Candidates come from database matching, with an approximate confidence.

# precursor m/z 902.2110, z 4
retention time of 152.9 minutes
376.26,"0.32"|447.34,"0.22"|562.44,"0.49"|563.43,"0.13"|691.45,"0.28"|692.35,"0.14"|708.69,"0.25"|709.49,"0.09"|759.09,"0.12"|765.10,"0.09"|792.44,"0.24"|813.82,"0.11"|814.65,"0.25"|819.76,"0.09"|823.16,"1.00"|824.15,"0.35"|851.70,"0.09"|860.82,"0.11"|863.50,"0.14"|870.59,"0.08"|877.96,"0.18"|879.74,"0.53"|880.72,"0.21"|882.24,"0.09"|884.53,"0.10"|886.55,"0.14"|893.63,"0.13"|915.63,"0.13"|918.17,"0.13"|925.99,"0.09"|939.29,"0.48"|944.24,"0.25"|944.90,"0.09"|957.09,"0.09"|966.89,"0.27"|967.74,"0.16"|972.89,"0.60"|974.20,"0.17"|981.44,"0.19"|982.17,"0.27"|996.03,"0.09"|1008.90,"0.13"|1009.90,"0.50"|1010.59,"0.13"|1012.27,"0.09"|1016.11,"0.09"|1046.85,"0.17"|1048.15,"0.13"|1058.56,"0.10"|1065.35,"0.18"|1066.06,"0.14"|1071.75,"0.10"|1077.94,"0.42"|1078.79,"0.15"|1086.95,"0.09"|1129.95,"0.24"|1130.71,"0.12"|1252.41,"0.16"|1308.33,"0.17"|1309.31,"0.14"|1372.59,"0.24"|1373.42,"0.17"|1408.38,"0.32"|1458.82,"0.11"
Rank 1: ALEQQVEEMK[TMT6plex]TQLEELEDELQATEDAK[TMT6plex], high, 99%
Precursor mass error: +2.1 ppm | Intensity explained: 37% | Bonds covered: 14 of 26 | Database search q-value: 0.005 | From protein: Myosin-9 (MYH9, P35579) | Species: Homo sapiens | Residues the ladder does not order: A1-M9, E15-L16, E17-L20
Fragment matches:
y1: 376.26
y2: 447.34
y3: 562.44
y3 iso1: 563.43
y4: 691.45
y4 iso1: 692.35
b10++: 708.69
b11++: 759.09
y5: 792.44
b12++: 823.16
y6: 863.50
b13-H2O++: 870.59
b13++: 879.74
b14++: 944.24
y15++: 981.44
b9: 1058.56
b16++: 1065.35
b20++: 1308.33

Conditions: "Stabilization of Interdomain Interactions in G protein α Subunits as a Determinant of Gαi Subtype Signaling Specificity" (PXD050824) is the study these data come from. Organism: Homo sapiens. Peptides were generated by digestion with trypsin. Measured on Orbitrap Fusion (CID). Low-resolution MS/MS; allow 0.5 m/z on fragment masses.